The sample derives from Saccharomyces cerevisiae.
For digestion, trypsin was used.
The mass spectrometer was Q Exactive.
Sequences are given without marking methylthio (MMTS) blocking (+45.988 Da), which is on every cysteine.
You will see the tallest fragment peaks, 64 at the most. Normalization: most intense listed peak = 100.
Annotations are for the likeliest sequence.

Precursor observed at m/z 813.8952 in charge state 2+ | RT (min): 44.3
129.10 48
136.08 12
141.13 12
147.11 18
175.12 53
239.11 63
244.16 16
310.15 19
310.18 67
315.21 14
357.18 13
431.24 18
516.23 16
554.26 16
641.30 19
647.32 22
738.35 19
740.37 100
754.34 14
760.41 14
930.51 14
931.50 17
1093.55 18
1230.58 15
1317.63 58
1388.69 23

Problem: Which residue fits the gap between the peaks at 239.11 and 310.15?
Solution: The observed gap, 71.04, agrees with the residue mass of alanine (A), 71.04.

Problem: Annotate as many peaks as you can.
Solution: 129.10 is y(1)-H2O, 136.08 is Y immonium, 147.11 is y(1), 239.11 is b(2), 310.15 is b(3), 310.18 is y(2), 516.23 is b(5)-H2O, 647.32 is b(6), 760.41 is b(7), 1093.55 is y(9), 1317.63 is b(12), 1388.69 is y(12)

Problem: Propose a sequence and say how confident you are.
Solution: THASHIINAQEDYK [99%]

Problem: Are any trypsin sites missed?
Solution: No, none.

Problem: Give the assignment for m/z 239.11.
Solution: For m/z 239.11, the assignment is b(2): the first 2 residues (TH), charge 1+.